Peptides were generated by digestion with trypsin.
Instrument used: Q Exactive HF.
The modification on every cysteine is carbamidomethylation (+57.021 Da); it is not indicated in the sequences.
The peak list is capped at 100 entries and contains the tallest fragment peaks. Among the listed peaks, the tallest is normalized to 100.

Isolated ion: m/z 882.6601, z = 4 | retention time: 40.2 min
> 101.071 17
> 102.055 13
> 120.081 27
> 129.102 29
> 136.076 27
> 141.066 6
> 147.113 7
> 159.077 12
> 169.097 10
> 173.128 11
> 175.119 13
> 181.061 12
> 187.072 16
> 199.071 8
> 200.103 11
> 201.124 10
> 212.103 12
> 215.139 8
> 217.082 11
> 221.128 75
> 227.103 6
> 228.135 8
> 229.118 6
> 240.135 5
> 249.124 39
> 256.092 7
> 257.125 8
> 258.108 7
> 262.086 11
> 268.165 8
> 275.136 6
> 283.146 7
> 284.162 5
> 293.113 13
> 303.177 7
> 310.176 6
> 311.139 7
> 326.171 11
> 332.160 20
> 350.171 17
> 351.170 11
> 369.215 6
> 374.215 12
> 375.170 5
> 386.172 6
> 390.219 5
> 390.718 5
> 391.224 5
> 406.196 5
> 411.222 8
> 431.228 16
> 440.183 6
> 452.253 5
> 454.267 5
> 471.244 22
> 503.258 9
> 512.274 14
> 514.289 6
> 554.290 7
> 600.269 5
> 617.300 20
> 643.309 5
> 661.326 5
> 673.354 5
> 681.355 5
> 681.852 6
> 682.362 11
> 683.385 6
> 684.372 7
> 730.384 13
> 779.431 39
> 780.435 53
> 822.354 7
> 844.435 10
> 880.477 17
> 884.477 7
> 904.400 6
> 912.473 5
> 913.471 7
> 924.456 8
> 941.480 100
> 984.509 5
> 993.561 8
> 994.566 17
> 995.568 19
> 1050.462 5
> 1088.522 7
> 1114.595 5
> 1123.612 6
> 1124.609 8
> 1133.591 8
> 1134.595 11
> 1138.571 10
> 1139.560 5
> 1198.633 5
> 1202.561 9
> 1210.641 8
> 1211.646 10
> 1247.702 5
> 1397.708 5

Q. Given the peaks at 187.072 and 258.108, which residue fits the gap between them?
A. The residue matching the gap of 71.036 is alanine (A), residue mass 71.037.

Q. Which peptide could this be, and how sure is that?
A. ADAQQNNFNKDQQSAFYEILNM(ox)PNLNEAQR
Confidence: 99%

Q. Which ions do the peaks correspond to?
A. {"175.119": "y1", "303.177": "y2", "374.215": "y3", "503.258": "y4", "617.300": "y5", "730.384": "y6", "844.435": "y7", "941.480": "y8", "471.244": "y8^2+", "1088.522": "y9", "1202.561": "y10", "187.072": "b2", "258.108": "b3", "904.400": "b16^2+", "1050.462": "b18^2+", "600.269": "y5-NH3", "924.456": "y8-NH3", "822.354": "b15-NH3^2+", "159.077": "a2", "375.170": "internal LNM(ox)", "406.196": "internal YEI", "440.183": "internal FYE", "101.071": "imm(Q)", "102.055": "imm(E)", "120.081": "imm(F)", "136.076": "imm(Y)"}

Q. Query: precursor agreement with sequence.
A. Error in ppm: -1.7 (calculated m/z 882.6616).

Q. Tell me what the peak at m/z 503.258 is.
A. m/z: 503.258 | Ion: y4 | Description: the last 4 residues (EAQR), charge 1+